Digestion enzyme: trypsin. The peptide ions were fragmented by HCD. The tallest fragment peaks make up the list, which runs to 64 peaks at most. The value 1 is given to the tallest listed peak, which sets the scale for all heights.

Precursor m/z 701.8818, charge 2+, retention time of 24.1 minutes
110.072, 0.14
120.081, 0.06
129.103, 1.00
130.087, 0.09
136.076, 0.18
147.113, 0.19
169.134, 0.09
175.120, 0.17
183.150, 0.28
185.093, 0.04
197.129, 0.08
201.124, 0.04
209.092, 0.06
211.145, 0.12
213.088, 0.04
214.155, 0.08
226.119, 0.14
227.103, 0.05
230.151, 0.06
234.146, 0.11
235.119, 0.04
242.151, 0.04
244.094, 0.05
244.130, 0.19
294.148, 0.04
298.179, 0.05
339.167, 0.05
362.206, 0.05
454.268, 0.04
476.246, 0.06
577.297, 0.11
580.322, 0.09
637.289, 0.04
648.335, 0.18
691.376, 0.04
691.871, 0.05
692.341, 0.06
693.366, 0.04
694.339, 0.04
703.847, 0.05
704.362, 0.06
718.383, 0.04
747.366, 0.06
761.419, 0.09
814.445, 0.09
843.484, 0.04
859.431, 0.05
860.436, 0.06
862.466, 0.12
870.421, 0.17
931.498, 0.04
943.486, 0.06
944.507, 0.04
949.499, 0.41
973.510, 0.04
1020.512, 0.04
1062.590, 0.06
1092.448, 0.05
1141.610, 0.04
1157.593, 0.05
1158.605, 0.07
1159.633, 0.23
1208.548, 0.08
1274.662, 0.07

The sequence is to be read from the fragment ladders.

The neutral mass is 1401.749 Da for the 2+ precursor at m/z 701.8818.

y series read C-terminus first; origin at water plus a proton (19.018):
y1 147.113: +128.095 = K
y2 234.146: +87.033 = S
y ion 362.206: +128.060 = a gap consistent with Q, or A + G
y ion 476.246: +114.040 = N
y ion 577.297: +101.051 = T
y ion 648.335: +71.038 = A
y ion 761.419: +113.084 = L/I
y ion 862.466: +101.047 = T
y ion 949.499: +87.033 = S
y ion 1062.590: +113.091 = L/I
y ion 1159.633: +97.043 = P
y ion 1274.662: +115.029 = D
Whole peptide (MH+) minus the last y ion: 128.09 = K

Beginning at a proton (1.007), read the b ions from the N-terminus:
b2 244.130: +243.123 = a gap consistent with D + K, or R + S
b4 454.268: +210.138 = a gap consistent with L/I + P

The steps fix KDPLSTLATN[128.060 Da]SK, where a mass stands for residues that they leave open. L = Leu or Ile.

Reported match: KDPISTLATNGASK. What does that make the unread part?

Gap 128.060 -> GA (128.059)
The whole peptide comes to 1401.746 Da, against 1401.749 measured.

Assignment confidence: firm, 99%
Peak assignments: y1-H2O (129.103), y1-NH3 (130.087), y1 (147.113), b2-H2O (226.119), b2-NH3 (227.103), y2 (234.146), b2 (244.130), internal PIS (298.179), y4 (362.206), b4 (454.268), y5 (476.246), y6 (577.297), y12 2+ (580.322), y7 (648.335), parent-NH3 2+ (693.366), y8 (761.419), y9 (862.466), y10 (949.499), y11 (1062.590), y12 (1159.633), y13 (1274.662)